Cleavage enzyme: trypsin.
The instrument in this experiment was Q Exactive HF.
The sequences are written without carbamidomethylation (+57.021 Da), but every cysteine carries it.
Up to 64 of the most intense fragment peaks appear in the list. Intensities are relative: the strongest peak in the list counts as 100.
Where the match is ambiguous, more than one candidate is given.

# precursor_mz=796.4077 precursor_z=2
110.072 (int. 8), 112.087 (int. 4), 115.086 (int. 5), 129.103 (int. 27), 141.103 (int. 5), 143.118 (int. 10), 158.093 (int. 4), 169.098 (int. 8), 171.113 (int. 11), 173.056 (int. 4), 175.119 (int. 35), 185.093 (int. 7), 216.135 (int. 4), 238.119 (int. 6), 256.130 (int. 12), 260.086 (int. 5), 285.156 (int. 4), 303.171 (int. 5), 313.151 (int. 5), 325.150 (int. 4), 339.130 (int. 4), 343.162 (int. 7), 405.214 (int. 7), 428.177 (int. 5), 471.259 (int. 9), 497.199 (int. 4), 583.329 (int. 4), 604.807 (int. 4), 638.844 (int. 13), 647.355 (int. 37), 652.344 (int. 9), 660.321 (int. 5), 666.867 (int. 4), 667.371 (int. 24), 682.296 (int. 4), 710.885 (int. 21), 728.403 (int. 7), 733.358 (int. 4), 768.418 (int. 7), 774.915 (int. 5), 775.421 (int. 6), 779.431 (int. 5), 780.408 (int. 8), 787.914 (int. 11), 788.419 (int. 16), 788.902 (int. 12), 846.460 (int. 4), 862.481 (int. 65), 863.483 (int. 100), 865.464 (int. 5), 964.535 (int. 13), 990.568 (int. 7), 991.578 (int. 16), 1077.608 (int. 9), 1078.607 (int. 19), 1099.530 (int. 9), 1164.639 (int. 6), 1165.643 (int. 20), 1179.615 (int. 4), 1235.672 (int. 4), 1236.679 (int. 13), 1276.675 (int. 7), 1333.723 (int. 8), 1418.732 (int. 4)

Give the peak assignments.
{"112.087": "immonium R-NH3", "158.093": "y1-NH3", "173.056": "b2", "175.119": "y1", "238.119": "SPA-H2O internal", "256.130": "SPA internal", "260.086": "b3", "339.130": "b4-H2O", "343.162": "SPAS internal", "428.177": "b5", "471.259": "PASSK internal", "497.199": "b6-H2O", "652.344": "y5", "666.867": "y12^2+", "862.481": "y7", "990.568": "y8", "1077.608": "y9", "1164.639": "y10", "1235.672": "y11"}

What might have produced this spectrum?
GDSPASSKPISINYR
Certainty: firm, 99%

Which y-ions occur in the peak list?
y1, y5, y7, y8, y9, y10, y11 and y12.

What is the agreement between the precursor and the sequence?
The expected m/z is 796.4074, making the error +0.4 ppm.

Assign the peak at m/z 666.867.
m/z 666.867 is y12^2+: the last 12 residues (PASSKPISINYR), charge 2+.

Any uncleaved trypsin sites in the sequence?
None were missed.